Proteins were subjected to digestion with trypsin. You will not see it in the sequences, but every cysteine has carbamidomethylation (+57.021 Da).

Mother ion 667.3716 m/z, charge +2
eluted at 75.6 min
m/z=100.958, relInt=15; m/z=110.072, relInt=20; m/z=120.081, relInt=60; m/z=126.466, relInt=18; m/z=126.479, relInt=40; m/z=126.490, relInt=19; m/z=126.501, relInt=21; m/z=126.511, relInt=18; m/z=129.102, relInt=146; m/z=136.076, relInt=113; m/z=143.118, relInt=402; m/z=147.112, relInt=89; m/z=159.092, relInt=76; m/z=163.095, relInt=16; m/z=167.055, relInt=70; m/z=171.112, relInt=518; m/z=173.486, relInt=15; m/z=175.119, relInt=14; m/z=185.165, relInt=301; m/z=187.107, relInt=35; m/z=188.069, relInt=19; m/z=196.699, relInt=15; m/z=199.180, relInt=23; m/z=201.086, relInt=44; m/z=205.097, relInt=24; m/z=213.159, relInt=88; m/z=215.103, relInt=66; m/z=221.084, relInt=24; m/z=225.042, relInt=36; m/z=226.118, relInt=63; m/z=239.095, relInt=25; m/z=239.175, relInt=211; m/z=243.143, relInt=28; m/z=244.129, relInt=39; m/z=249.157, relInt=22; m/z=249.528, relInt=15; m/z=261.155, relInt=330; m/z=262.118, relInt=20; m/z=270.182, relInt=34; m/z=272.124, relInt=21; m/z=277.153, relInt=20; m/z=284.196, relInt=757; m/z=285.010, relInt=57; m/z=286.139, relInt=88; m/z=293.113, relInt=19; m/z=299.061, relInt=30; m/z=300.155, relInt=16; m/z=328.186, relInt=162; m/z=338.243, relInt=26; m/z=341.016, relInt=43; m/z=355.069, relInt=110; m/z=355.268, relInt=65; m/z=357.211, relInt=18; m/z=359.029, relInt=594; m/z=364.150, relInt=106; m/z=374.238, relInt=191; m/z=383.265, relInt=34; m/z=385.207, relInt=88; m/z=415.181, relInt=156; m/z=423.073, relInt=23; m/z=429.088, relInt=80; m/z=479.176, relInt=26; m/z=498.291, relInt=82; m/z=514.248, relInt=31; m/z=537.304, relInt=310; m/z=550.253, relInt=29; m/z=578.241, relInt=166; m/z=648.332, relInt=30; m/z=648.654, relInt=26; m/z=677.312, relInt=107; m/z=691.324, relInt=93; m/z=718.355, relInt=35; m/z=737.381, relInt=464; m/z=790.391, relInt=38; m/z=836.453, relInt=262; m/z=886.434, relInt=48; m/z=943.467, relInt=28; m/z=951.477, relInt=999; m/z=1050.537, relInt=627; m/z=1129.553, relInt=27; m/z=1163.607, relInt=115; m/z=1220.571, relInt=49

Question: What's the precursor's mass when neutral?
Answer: It comes to 1332.729 Da, via (m/z − 1.00728) × 2.

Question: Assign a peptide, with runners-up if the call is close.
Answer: GLLVDVAEYINK
Match probability: 0.99

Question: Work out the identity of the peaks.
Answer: 147.112 y1, 261.155 y2, 374.238 y3, 537.304 y4, 737.381 y6, 836.453 y7, 951.477 y8, 1050.537 y9, 171.112 b2, 284.196 b3, 383.265 b4, 498.291 b5, 129.102 y1-H2O, 243.143 y2-H2O, 244.129 y2-NH3, 357.211 y3-NH3, 648.332 y5-H2O, 143.118 a2, 355.268 a4, 185.165 internal-LV-CO, 187.107 internal-VD-CO, 201.086 internal-AE, 213.159 internal-LV, 215.103 internal-VD, 277.153 internal-YI, 286.139 internal-DVA, 293.113 internal-EY, 300.155 internal-VAE, 328.186 internal-LVD, 364.150 internal-AEY, 385.207 internal-VDVA, 415.181 internal-DVAE, 136.076 Y immonium